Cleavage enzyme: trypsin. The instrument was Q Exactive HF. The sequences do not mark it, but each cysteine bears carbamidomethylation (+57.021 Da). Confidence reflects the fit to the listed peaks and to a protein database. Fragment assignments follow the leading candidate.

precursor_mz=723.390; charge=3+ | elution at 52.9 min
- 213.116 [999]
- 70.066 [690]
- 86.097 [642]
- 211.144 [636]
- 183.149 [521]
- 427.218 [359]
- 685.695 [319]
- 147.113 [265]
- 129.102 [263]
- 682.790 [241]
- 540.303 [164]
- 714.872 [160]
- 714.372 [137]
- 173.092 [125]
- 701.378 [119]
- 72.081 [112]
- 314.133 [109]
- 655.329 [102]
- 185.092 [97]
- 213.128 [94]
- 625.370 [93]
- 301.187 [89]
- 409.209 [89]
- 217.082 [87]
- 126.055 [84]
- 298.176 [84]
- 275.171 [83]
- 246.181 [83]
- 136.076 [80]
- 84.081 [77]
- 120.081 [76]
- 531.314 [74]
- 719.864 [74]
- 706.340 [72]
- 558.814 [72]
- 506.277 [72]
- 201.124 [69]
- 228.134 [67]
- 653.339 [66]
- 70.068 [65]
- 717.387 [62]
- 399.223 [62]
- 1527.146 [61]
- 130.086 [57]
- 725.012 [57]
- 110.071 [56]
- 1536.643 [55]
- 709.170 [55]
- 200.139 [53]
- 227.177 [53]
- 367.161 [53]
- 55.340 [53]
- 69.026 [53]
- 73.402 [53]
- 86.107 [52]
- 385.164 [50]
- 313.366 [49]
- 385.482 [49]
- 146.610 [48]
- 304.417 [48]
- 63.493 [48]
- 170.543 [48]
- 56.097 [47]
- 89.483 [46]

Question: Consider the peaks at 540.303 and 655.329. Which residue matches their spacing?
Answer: Observed difference: 115.026. Matching residue: aspartate (D). Residue mass: 115.027.

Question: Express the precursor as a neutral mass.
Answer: Mass (neutral) 2167.148 Da, computed as (m/z − 1.00728) × 3.

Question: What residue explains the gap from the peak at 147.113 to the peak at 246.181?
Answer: That is a gap of 99.068, so it matches valine (V) (residue mass 99.068).

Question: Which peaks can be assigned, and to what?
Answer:
147.113	y1 +K
246.181	y2 +V
531.314	y5 +PST
685.695	y19+++
211.144	b2 +LP
298.176	b3 +S
427.218	b4 +E
540.303	b5 +L
655.329	b6 +D
506.277	b9++ +LSR
719.864	b13++
129.102	y1-H2O
130.086	y1-NH3
409.209	b4-H2O
653.339	b12-H2O++
183.149	a2
399.223	a4
717.387	parent-H2O+++
185.092	internal PS
200.139	internal AK
201.124	internal LS
217.082	internal SE
314.133	internal PSE
70.066	imm(P)
72.081	imm(V)
84.081	imm(K-NH3)
86.097	imm(L/I)

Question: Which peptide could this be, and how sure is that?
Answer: LPSELDLSRPQSDAKPSTVK (confidence 99%)